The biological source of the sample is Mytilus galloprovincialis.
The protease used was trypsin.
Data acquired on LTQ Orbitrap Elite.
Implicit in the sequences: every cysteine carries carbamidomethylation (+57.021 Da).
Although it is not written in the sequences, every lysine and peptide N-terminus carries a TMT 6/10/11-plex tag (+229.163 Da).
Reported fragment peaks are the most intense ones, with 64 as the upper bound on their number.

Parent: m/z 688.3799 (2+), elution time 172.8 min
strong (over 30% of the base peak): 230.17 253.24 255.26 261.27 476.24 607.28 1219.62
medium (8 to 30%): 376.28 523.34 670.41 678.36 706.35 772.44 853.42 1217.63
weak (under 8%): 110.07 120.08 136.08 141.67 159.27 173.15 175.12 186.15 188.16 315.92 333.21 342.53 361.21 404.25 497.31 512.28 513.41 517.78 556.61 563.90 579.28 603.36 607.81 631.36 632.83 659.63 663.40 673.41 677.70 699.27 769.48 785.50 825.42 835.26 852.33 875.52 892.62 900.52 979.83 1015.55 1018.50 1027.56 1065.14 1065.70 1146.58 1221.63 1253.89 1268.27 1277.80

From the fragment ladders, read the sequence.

For precursor m/z 688.3799 and charge 2+: neutral mass 1374.745 Da.

The y series goes from the C-terminus, and its starting value is water plus a proton (19.018):
y1 376.28: +357.26 = K(+229.16)
y2 523.34: +147.06 = F
y3 670.41: +147.07 = F
y4 769.48: +99.07 = V
y5 900.52: +131.04 = M
y6 1015.55: +115.03 = D
Subtracting the last y ion from MH+: 360.20 = M with the terminal +229.16

b-ion series, N-terminus onward, starting at 1.007 (a proton):
b1 361.21: +360.20 = M with the terminal +229.16
b2 476.24: +115.03 = D
b3 607.28: +131.04 = M
b4 706.35: +99.07 = V
b5 853.42: +147.07 = F
From the last b ion up to MH+ less water: 504.32 = a mass that would fit F + K(+229.16)

Matched to MDMVFFK, 1374.745 Da calc.

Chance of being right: 0.99
Marked peaks:
| m/z | ion |
|---|---|
| 376.28 | y1 |
| 523.34 | y2 |
| 670.41 | y3 |
| 769.48 | y4 |
| 900.52 | y5 |
| 1015.55 | y6 |
| 361.21 | b1 |
| 476.24 | b2 |
| 607.28 | b3 |
| 706.35 | b4 |
| 853.42 | b5 |
| 333.21 | a1 |
| 579.28 | a3 |
| 678.36 | a4 |
| 825.42 | a5 |
| 120.08 | Imm-F |
| 230.17 | cleaved tag |